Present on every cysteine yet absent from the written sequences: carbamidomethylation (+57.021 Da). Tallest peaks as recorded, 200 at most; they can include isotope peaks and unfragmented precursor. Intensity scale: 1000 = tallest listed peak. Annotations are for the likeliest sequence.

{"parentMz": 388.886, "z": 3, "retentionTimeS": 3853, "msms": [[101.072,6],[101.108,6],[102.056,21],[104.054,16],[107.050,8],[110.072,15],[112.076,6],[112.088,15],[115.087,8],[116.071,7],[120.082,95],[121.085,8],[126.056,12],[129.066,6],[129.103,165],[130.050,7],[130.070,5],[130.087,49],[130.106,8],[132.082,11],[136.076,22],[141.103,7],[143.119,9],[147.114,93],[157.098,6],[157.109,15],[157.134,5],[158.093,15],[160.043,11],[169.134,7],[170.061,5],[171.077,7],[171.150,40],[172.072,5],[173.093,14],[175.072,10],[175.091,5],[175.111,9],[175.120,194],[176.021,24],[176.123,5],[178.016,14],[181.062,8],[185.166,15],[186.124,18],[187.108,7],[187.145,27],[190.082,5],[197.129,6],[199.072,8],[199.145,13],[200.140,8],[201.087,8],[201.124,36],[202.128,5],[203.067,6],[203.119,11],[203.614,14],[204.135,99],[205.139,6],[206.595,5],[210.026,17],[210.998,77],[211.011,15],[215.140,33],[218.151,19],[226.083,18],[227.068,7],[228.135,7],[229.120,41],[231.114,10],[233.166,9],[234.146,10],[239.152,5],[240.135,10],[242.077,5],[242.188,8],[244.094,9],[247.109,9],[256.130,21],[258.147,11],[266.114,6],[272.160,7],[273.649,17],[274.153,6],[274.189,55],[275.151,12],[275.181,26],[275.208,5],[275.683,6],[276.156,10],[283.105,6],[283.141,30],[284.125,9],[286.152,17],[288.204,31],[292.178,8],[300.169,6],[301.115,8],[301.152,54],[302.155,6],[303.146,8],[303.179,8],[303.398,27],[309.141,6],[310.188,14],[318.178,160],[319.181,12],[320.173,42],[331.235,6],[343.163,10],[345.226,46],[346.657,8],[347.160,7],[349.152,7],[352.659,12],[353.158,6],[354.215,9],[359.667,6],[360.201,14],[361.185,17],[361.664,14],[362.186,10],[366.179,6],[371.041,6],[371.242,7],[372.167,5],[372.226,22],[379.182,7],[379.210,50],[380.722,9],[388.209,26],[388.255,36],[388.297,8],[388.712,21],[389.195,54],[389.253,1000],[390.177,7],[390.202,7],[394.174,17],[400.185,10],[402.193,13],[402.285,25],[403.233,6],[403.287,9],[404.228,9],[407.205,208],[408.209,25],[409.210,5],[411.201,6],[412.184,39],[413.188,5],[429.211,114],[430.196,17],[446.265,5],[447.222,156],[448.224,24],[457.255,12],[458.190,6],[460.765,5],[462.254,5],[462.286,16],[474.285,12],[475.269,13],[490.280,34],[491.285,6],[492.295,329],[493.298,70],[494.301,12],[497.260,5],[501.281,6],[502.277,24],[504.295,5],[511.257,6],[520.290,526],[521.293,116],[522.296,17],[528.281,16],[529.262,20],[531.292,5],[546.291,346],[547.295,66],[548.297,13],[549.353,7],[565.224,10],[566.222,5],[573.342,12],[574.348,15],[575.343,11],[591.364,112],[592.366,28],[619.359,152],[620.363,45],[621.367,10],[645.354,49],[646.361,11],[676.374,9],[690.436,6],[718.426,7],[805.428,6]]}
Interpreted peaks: 101.11 is imm(K) | 102.06 is imm(E) | 112.09 is imm(R-NH3) | 129.10 is y1-H2O | 130.09 is y1-NH3 | 136.08 is imm(Y) | 147.11 is y1 | 171.15 is int(VV-CO) | 172.07 is int(NG) | 186.12 is y2-H2O | 187.11 is y2-NH3 | 199.15 is int(VV) | 201.12 is int(SL) | 202.13 is int(SL) isotope | 204.14 is y2 | 205.14 is y2 isotope | 226.08 is int(EN-H2O) | 229.12 is int(VE) | 244.09 is int(EN) | 273.65 is y5^2+ | 274.15 is y5^2+ isotope | 283.11 is int(ENG-H2O) | 292.18 is a2 | 300.17 is y3-H2O | 301.12 is int(ENG) | 301.15 is y3-NH3 | 302.16 is y3-NH3 isotope | 303.15 is b2-NH3 | 318.18 is y3 | 319.18 is y3 isotope | 320.17 is b2 | 343.16 is int(VEN) | 379.21 is a3 | 400.19 is int(VENG) | 407.21 is b3 | 408.21 is b3 isotope | 409.21 is b3 2nd isotope | 429.21 is y4-H2O | 430.20 is y4-NH3 | 447.22 is y4 | 448.22 is y4 isotope | 492.30 is a4 | 493.30 is a4 isotope | 494.30 is a4 2nd isotope | 502.28 is b4-H2O | 520.29 is b4 | 521.29 is b4 isotope | 522.30 is b4 2nd isotope | 528.28 is y5-H2O | 529.26 is y5-NH3 | 546.29 is y5 | 547.30 is y5 isotope | 548.30 is y5 2nd isotope | 591.36 is a5 | 592.37 is a5 isotope | 619.36 is b5 | 620.36 is b5 isotope | 621.37 is b5 2nd isotope | 645.35 is y6 | 646.36 is y6 isotope | 690.44 is a6 | 718.43 is b6
Sequences that fit:
* RYSLVVENGK, 99%
Mods: none
Elemental formula: C51H85N15O16
Monoisotopic mass: 1163.6299 Da
Taxon: Drosophila melanogaster
Neutral mass: 1163.636 Da

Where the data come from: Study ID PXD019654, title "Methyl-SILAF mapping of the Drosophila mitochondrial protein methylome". Derived from Drosophila melanogaster. Proteolytic enzyme: trypsin. Fragmented by HCD.